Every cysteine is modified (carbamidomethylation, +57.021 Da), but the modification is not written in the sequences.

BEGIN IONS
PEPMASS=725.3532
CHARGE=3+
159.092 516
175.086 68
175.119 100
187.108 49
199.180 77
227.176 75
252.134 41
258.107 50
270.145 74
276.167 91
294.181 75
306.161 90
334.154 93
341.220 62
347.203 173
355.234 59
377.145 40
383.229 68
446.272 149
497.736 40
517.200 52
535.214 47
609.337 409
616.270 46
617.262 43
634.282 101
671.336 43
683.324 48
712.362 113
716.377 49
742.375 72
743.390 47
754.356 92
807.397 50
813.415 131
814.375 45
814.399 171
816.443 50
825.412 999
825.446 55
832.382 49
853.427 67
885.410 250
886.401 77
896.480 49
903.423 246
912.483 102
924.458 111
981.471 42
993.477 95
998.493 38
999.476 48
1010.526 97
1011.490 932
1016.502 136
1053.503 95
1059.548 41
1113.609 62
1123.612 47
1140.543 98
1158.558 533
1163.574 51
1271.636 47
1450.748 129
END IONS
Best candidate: VSFNDAPTAIFWTDYVATR
Confidence: 99%
Other candidates: nothing close
PTMs: none
Elemental formula: C101H144N24O30
Theoretical neutral mass: 2173.0480 Da
Error: -4.7 ppm
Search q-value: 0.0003
Order taken from the database: V1-S2, F3-A6, P7-T8, T13-D14
Peak labels: 159.092 = immonium W | 175.119 = y1+ | 187.108 = b2+ | 252.134 = APT-H2O internal | 270.145 = APT internal | 276.167 = y2+ | 306.161 = FW-CO internal | 334.154 = FW internal | 347.203 = y3+ | 377.145 = FND internal | 383.229 = PTAI internal | 446.272 = y4+ | 497.736 = y8-NH3++ | 609.337 = y5+ | 616.270 = b6-H2O+ | 617.262 = b6-NH3+ | 634.282 = b6+ | 716.377 = PTAIFW internal | 807.397 = y7-H2O+ | 814.375 = b8-H2O+ | 825.412 = y7+ | 832.382 = b8+ | 885.410 = b9-H2O+ | 886.401 = b9-NH3+ | 903.423 = b9+ | 993.477 = y8-H2O+ | 998.493 = b10-H2O+ | 999.476 = b10-NH3+ | 1011.490 = y8+ | 1016.502 = b10+ | 1140.543 = y9-H2O+ | 1158.558 = y9+ | 1163.574 = b11+ | 1271.636 = y10+

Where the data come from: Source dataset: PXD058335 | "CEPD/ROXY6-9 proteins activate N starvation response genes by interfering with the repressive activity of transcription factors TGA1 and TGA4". The biological material was derived from Arabidopsis thaliana. Sample details: strain: Col-0; material: root; treatment: biotin 150 µM, 1 h; extract: streptavidin pull-down of biotinylated proteins. Digest: trypsin. Note that the instrument was Q Exactive HF. Fragment m/z values are singly charged equivalents where a charge could be assigned, and as recorded otherwise.